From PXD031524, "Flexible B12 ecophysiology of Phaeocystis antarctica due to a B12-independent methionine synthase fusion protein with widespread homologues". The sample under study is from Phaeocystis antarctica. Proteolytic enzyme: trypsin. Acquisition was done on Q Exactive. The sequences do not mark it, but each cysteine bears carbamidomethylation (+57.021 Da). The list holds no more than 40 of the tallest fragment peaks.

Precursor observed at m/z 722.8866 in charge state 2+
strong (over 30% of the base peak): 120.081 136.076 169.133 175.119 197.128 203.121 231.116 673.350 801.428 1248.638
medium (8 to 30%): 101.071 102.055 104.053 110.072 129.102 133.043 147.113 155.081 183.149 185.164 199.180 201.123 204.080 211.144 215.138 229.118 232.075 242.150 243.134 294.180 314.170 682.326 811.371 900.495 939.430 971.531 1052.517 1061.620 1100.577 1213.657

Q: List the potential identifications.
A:
1) VPPVLQEYMGGVR 0.99

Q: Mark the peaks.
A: y12++ = 673.350 | y11 = 1248.638 | a2 = 169.133 | y1 = 175.119 | b2 = 197.128 | Y immonium = 136.076 | y9 = 1052.517 | b3 = 294.180 | y8 = 939.430 | Q immonium = 101.071 | y6 = 682.326 | E immonium = 102.055 | M immonium = 104.053 | y7 = 811.371 | int. LQ = 242.150

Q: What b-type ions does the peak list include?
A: b2 and b3.

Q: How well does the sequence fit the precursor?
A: m/z (calc) = 722.8845; error = +2.9 ppm.